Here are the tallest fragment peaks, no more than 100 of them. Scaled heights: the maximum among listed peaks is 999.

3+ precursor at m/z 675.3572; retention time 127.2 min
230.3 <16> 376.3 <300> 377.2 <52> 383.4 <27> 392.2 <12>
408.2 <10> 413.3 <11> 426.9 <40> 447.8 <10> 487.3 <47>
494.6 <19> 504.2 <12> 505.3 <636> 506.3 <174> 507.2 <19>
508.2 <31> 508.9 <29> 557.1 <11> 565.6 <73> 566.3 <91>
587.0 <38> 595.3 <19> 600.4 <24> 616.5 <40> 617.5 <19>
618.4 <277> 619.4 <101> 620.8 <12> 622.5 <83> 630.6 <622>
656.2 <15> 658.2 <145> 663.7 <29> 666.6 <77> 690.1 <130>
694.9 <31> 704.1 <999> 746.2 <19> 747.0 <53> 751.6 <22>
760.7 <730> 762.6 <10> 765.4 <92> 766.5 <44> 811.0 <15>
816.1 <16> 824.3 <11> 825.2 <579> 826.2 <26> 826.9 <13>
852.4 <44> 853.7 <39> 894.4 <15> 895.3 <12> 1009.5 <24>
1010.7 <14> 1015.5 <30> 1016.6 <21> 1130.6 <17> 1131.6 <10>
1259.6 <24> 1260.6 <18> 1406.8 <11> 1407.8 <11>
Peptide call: (tmt)-HLDAWYDEFLEK(tmt)
Chance of being right: 99%
Could also be: -
Modified residues: a TMT 6/10/11-plex tag on the N-terminus and a TMT 6/10/11-plex tag on K12; Calculated mass: 2023.0457 Da; Matched intensity: 83%; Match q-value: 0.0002; Source protein: GYF domain-containing protein (PAPYR_3876, A0ABQ8ULS8); Taxon: Paratrimastix pyriformis; Precursor neutral mass: 2023.050 Da; Order not fixed by the main ion series: H1-W5
Peak identities:
376.3 → y(1)
377.2 → y(1) M+1
383.4 → y(4)^2
426.9 → b(5)^2
487.3 → y(2)-H2O
505.3 → y(2)
506.3 → y(2) M+1
508.2 → b(6)^2
565.6 → b(7)^2
587.0 → y(7)^2
600.4 → y(3)-H2O
618.4 → y(3)
619.4 → y(3) M+1
630.6 → b(8)^2
694.9 → b(9)-H2O^2
704.1 → b(9)^2
751.6 → b(10)-H2O^2
760.7 → b(10)^2
765.4 → y(4)
766.5 → y(4) M+1
825.2 → b(11)^2
852.4 → b(5)
1009.5 → y(6)
1010.7 → y(6) M+1
1015.5 → b(6)
1016.6 → b(6) M+1
1130.6 → b(7)
1131.6 → b(7) M+1
1259.6 → b(8)
1260.6 → b(8) M+1

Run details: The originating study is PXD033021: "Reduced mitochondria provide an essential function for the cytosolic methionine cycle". Taxon: Paratrimastix pyriformis. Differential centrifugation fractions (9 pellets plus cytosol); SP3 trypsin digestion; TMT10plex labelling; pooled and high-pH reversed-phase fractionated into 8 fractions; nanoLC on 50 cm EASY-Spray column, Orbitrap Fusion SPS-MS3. Conditions of this sample: material: cells; tmt channels: differential centrifugation subcellular fractions (LOPIT). Protease: trypsin. Setup: Orbitrap Fusion, CID. Fragments were measured at unit resolution, so match them within 0.5 m/z.